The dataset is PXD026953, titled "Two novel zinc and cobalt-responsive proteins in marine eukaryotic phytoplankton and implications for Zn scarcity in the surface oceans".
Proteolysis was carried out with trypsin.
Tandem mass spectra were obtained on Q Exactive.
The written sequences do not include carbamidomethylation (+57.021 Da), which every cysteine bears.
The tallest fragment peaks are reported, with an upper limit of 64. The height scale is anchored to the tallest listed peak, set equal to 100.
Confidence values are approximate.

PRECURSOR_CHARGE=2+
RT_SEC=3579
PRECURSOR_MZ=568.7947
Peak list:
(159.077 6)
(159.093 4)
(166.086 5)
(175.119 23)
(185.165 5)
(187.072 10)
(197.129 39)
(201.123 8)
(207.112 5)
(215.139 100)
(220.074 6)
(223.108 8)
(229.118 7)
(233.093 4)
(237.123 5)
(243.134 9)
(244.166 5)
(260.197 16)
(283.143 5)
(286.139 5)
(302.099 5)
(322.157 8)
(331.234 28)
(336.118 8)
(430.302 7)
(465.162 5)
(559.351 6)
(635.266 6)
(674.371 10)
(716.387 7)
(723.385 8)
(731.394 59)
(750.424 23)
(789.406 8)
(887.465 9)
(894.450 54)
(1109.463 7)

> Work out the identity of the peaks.
260.197	y2 +LK
331.234	y3 +A
430.302	y4 +V
674.371	y6 +DE
731.394	y7 +G
894.450	y8 +Y
243.134	b2 +EI
215.139	a2
201.123	int EV-28
229.118	int EV
302.099	int GDE
336.118	int YGD
465.162	int YGDE

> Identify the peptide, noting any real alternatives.
* EIYGDEVALK 0.99

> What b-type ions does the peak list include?
b2.

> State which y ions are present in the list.
y2, y3, y4, y6, y7 and y8.